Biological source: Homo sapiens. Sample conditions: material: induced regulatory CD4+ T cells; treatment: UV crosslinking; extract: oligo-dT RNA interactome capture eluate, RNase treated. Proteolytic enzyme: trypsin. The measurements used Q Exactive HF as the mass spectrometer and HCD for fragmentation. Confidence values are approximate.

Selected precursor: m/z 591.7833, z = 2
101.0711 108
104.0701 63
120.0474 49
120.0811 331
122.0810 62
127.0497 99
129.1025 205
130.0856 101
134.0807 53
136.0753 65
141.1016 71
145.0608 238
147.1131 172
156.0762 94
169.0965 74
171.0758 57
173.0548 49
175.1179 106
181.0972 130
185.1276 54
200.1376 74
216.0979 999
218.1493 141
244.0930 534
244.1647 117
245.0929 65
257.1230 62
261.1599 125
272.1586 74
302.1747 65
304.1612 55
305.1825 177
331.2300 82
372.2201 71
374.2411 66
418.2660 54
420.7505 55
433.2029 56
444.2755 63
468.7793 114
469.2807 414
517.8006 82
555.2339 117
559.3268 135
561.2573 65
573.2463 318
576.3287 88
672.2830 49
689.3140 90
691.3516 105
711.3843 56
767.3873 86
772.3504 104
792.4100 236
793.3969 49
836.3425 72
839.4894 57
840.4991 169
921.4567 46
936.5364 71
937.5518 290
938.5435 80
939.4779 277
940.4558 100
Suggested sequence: (cam)-DAFTDSAISAK
P(correct): 75%
Other contenders: D(cam)AFTDSAISAK - 10%
Positional isomers that this scan does not fully resolve.
Source protein: Ataxin-2 (ATXN2, Q99700) | Residues: 351-361
Peak labels for the first candidate: imm(F) (120.0811), y1-H2O (129.1025), y1-NH3 (130.0856), a1 (145.0608), y1 (147.1131), b1 (173.0548), internal AI (185.1276), y2-H2O (200.1376), a2 (216.0979), y2 (218.1493), b2 (244.0930), internal SAI (272.1586), y3 (305.1825), y4 (418.2660), y6 (576.3287), y8 (792.4100), y9-H2O (921.4567), y9 (939.4779)